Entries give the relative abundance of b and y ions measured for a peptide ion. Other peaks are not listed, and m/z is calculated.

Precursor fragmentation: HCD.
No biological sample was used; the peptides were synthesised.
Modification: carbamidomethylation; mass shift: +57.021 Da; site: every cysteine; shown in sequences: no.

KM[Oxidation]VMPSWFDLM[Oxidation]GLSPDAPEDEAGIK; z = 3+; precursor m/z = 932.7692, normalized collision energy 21
147.113:9 "y1"
317.218:3 "y3"
375.206:4 "b3"
388.255:4 "y4"
429.714:4 "y8++"
506.247:22 "b4"
517.298:3 "y5"
569.757:3 "b9++"
571.272:58 "y11++"
603.299:2 "b5"
614.788:32 "y12++"
626.299:7 "b10++"
632.325:2 "y6"
671.330:2 "y13++"
690.331:3 "b6"
699.816:18 "b11++"
728.327:18 "b12++"
773.359:8 "y15++"
784.869:30 "b13++"
828.385:53 "b14++"
829.901:5 "y16++"
858.420:29 "y8"
876.411:10 "b7"
887.414:3 "y17++"
929.457:10 "y9"
934.425:2 "b16++"
960.948:5 "y18++"
969.944:9 "b17++"
1044.484:5 "y10"
1053.988:2 "y19++"
1138.506:7 "b9"
1140.505:2 "b20++"
1141.537:100 "y11"
1146.031:8 "y21++"
1205.026:3 "b21++"
1211.551:2 "y22++"
1228.569:52 "y12"
1251.590:6 "b10"
1325.597:4 "b24++"
1341.653:4 "y13"
1398.675:13 "y14"
1545.710:2 "y15"
1655.763:10 "b14"

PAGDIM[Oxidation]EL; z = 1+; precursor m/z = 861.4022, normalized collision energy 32
169.097:8 "b2"
226.119:11 "b3"
341.146:100 "b4"
408.180:18 "y3"
454.230:36 "b5"
521.264:5 "y4"
601.265:12 "b6"
730.308:16 "b7"
764.349:3 "y7"

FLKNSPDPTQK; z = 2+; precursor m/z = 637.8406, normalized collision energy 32
147.113:9 "y1"
261.160:11 "b2"
275.171:10 "y2"
376.219:6 "y3"
389.255:4 "b3"
473.272:100 "y4"
503.298:16 "b4"
507.764:40 "y9++"
564.306:10 "y10++"
588.299:2 "y5"
590.330:13 "b5"
685.352:32 "y6"
772.384:29 "y7"
802.409:25 "b7"
886.427:53 "y8"
1000.510:2 "b9"
1014.521:31 "y9"
1127.605:2 "y10"
1128.568:4 "b10"

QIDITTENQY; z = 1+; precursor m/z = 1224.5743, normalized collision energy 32
242.150:26 "b2"
310.140:12 "y2"
357.177:100 "b3"
424.183:13 "y3"
470.261:28 "b4"
571.309:12 "b5"
801.399:5 "b7"
915.442:5 "b8"

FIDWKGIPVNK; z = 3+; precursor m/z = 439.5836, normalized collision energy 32
147.113:14 "y1"
229.142:20 "y4++"
261.160:62 "b2"
360.224:13 "y3"
376.187:12 "b3"
378.242:12 "y7++"
457.277:100 "y4"
471.282:14 "y8++"
528.795:16 "y9++"
562.266:2 "b4"
570.361:4 "y5"
585.338:6 "y10++"
627.382:44 "y6"
747.382:11 "b6"
755.477:22 "y7"
1056.588:1 "b9"

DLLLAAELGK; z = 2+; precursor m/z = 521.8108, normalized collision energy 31
147.113:5 "y1"
204.134:13 "y2"
229.118:69 "b2"
317.218:21 "y3"
342.202:33 "b3"
407.755:2 "y8++"
446.261:9 "y4"
455.286:2 "b4"
517.298:28 "y5"
526.324:2 "b5"
588.335:100 "y6"
701.419:91 "y7"
814.503:60 "y8"